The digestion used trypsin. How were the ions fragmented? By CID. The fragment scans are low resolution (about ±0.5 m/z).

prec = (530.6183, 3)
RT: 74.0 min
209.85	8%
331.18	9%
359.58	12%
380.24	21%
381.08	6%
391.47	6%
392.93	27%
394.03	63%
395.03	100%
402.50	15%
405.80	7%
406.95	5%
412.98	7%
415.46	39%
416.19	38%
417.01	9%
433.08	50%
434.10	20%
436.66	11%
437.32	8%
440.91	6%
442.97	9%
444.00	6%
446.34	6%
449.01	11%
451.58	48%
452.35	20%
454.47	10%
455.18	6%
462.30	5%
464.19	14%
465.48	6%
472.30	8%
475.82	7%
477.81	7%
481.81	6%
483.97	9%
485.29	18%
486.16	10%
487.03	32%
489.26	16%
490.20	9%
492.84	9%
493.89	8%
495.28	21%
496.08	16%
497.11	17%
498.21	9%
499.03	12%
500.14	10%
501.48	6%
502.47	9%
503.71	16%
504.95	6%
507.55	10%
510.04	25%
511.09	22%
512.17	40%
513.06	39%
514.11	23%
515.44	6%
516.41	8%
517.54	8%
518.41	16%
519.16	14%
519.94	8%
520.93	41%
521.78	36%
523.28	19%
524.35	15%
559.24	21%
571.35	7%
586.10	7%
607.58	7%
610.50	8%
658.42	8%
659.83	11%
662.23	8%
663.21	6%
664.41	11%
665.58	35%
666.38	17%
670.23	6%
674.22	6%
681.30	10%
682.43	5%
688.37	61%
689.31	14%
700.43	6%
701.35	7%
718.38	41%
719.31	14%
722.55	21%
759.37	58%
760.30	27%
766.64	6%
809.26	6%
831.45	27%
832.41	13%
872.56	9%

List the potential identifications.
* LFAEEQLAEDLALK [very high]

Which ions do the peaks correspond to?
331.18 y3, 559.24 y5, 688.37 y6, 759.37 y7, 380.24 y7^2+, 872.56 y8, 436.66 y8^2+, 665.58 y12^2+, 718.38 b6, 831.45 b7, 416.19 b7^2+, 451.58 b8^2+, 516.41 b9^2+, 722.55 b13^2+, 701.35 b6-NH3, 689.31 y6 13C, 719.31 b6 13C, 760.30 y7 13C, 832.41 b7 13C